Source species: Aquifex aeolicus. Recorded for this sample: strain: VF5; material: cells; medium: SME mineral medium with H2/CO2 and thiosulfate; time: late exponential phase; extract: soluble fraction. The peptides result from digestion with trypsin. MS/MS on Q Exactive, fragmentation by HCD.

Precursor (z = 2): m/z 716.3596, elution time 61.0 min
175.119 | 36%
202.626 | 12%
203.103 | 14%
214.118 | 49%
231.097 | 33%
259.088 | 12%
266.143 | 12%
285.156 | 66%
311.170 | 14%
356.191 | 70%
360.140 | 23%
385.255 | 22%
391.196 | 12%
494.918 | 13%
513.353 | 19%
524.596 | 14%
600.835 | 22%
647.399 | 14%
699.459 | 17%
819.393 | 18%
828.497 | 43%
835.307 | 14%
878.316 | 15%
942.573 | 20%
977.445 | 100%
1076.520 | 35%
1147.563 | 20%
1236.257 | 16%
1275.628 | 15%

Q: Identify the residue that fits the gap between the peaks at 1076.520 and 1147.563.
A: It works out to 71.043, which fits alanine (A) (residue mass 71.037).

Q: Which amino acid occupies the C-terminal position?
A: Residue: arginine (R).

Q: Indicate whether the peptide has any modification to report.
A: Yes, modified as follows: carbamidomethylation on the N-terminus.

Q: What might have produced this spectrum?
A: [Carbamidomethyl]-VGAAVGTGEETLDR (very likely, 85%) / anything else (long shot, 15%)

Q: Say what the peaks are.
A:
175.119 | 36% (y1)
202.626 | 12% (?)
203.103 | 14% (internal ET-28)
214.118 | 49% (b2)
231.097 | 33% (internal ET)
259.088 | 12% (?)
266.143 | 12% (?)
285.156 | 66% (b3)
311.170 | 14% (?)
356.191 | 70% (b4)
360.140 | 23% (internal EET)
385.255 | 22% (?)
391.196 | 12% (?)
494.918 | 13% (?)
513.353 | 19% (?)
524.596 | 14% (?)
600.835 | 22% (?)
647.399 | 14% (?)
699.459 | 17% (?)
819.393 | 18% (y7)
828.497 | 43% (?)
835.307 | 14% (?)
878.316 | 15% (?)
942.573 | 20% (?)
977.445 | 100% (y9)
1076.520 | 35% (y10)
1147.563 | 20% (y11)
1236.257 | 16% (?)
1275.628 | 15% (y13)

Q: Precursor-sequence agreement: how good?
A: The theoretical value, m/z 716.3573, yields a relative error of +3.1 ppm.

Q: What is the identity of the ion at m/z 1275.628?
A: mz=1275.628; ion=y13; description=the last 13 residues (GAAVGTGEETLDR), charge 1+